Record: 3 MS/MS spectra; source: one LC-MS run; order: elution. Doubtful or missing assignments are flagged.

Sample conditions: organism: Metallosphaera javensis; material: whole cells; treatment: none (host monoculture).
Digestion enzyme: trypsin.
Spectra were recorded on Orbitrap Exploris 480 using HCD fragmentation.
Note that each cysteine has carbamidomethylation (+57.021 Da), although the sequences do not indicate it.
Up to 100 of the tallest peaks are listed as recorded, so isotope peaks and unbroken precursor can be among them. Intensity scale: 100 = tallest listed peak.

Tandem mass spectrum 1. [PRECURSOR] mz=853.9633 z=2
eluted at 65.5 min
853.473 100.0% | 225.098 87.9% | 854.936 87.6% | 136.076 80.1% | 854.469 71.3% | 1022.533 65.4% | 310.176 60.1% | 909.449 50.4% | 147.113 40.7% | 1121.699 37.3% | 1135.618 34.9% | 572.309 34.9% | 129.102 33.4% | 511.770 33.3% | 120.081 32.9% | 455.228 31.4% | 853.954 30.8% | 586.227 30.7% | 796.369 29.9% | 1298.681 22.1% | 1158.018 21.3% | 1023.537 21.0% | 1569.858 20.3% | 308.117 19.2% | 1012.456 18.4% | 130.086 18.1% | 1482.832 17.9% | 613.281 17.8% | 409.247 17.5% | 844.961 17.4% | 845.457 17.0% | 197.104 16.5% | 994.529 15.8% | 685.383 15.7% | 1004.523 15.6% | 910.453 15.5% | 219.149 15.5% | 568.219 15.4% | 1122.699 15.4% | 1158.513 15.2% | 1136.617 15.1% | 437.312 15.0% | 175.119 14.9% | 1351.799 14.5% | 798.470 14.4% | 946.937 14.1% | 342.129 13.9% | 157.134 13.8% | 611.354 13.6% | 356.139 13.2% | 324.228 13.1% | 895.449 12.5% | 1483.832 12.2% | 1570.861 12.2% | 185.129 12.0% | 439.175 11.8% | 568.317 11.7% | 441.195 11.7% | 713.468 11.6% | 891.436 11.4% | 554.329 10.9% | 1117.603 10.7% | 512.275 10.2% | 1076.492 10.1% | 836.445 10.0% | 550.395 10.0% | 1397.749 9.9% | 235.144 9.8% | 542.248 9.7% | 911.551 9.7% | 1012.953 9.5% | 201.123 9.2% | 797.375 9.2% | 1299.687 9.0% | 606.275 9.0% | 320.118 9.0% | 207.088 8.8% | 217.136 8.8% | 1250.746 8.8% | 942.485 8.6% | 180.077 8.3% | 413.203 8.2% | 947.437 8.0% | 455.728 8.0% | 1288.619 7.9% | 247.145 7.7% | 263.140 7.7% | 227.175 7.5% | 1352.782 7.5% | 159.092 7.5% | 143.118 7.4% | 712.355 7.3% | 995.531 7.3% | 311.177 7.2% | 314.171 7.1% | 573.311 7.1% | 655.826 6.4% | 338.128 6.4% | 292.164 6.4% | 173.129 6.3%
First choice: unknown

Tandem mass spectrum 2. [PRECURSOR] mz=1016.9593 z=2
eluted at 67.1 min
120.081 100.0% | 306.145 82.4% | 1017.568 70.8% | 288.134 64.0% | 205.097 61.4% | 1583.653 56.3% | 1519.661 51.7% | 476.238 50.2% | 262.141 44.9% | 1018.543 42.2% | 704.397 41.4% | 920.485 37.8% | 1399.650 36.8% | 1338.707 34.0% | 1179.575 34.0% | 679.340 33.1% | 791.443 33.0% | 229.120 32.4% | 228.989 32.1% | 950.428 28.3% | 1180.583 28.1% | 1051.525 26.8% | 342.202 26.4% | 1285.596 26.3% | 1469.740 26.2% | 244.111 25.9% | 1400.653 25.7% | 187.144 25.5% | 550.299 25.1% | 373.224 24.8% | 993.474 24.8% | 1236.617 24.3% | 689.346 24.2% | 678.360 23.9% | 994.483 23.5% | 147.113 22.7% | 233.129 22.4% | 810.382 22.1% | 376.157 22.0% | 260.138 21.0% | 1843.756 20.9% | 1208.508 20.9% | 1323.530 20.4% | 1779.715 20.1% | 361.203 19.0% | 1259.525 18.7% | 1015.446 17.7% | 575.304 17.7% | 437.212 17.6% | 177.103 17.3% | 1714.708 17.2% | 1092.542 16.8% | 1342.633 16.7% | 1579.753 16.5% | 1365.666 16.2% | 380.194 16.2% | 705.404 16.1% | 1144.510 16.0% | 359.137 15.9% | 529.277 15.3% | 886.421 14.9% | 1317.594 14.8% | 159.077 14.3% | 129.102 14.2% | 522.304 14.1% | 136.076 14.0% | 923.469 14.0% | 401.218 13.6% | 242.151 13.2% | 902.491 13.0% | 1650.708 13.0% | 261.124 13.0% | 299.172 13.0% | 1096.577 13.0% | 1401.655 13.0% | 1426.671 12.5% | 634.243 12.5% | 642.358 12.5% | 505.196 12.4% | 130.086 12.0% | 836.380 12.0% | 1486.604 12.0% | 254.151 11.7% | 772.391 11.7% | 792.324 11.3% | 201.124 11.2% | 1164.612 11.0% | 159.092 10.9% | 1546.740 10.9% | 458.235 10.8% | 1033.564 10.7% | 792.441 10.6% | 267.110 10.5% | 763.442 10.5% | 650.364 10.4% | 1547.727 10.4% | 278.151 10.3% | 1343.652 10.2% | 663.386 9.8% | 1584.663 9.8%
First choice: GWDQFGYSVCEPE(+14.02)FAVK (30%); something unlisted (70%)
Fragment assignments:
immonium F: 120.081
y1-H2O: 129.102
y1-NH3: 130.086
immonium Y: 136.076
y1: 147.113
immonium W: 159.092
b2: 244.111
b3: 359.137
y6: 704.397
y6 isotope: 705.404
y15-H2O++: 886.421
y8: 993.474
y8 isotope: 994.483
y9: 1092.542
y10: 1179.575
y10 isotope: 1180.583
y11: 1342.633
y12: 1399.650
y12 isotope: 1400.653
y12 2nd isotope: 1401.655
y13: 1546.740

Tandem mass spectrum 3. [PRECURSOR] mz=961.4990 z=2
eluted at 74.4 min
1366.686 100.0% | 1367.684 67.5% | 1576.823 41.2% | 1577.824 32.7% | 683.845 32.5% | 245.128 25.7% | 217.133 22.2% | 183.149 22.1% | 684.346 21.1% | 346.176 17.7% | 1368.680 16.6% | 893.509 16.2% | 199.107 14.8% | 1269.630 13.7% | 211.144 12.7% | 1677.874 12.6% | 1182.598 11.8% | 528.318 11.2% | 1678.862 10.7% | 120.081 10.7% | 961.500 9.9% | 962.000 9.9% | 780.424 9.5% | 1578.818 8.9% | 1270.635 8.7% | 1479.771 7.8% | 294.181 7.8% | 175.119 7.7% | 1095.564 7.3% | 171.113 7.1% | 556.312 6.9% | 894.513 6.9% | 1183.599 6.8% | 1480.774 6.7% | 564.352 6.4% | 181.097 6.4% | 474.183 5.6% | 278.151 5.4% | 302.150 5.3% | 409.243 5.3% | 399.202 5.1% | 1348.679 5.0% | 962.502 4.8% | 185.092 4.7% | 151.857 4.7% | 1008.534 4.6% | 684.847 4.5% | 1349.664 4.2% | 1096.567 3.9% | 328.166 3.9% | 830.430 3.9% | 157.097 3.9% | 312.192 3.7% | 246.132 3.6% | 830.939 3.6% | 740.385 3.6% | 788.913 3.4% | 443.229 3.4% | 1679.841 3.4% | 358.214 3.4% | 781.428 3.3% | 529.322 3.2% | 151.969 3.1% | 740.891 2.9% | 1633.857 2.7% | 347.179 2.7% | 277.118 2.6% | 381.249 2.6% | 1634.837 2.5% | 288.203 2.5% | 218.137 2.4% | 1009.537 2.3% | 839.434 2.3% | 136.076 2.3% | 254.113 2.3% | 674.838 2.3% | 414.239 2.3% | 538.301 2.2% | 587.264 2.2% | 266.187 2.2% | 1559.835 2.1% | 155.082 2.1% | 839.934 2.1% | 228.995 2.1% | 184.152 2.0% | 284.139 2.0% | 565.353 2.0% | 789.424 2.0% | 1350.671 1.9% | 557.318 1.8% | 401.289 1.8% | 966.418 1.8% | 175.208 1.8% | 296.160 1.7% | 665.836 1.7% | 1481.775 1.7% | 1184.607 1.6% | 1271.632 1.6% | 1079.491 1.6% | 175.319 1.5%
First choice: no peptide assigned